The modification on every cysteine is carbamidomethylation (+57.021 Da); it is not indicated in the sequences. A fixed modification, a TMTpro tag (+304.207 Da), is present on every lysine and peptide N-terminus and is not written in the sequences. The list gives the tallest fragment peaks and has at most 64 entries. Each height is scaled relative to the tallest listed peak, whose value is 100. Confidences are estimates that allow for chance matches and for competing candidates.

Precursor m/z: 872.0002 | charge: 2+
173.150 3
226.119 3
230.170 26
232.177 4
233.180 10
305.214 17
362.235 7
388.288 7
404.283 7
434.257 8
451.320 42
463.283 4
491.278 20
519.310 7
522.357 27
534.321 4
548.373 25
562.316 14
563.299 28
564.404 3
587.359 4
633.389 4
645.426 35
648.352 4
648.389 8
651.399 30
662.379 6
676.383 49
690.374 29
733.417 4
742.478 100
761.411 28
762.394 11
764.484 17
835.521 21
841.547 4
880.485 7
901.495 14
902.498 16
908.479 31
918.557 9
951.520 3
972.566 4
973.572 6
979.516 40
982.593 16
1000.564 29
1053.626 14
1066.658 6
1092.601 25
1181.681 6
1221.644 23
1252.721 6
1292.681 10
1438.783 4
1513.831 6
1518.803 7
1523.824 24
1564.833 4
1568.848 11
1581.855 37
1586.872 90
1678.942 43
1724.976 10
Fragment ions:
* 451.320 = y1 +K
* 522.357 = y2 +A
* 651.399 = y3 +E
* 764.484 = y4 +I
* 835.521 = y5 +A
* 982.593 = y6 +F
* 1053.626 = y7 +A
* 1181.681 = y8 +Q
* 1252.721 = y9 +A
* 362.235 = b1 +G
* 491.278 = b2 +E
* 562.316 = b3 +A
* 690.374 = b4 +Q
* 761.411 = b5 +A
* 908.479 = b6 +F
* 979.516 = b7 +A
* 1092.601 = b8 +I
* 1221.644 = b9 +E
* 1292.681 = b10 +A
* 633.389 = y3-H2O
* 463.283 = a2
* 534.321 = a3
* 662.379 = a4
* 733.417 = a5
* 880.485 = a6
* 951.520 = a7
* 305.214 = intact tag
Suggested sequence: GEAQAFAIEAK (almost certain)
Precursor error: -0.1 ppm
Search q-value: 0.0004
Protein's organism: Python bivittatus
Measured neutral mass: 1741.986 Da
Order not fixed by the main ion series: none

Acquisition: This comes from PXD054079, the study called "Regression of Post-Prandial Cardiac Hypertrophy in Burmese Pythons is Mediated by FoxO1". The sample analysed here came from Python bivittatus. Sample conditions: material: heart ventricle tissue; mixed: pooled feeding timepoints (TMT multiplex). Cleaved with trypsin. The instrument used was Q Exactive HF-X. Fragment m/z values are singly charged equivalents where a charge could be assigned, and as recorded otherwise.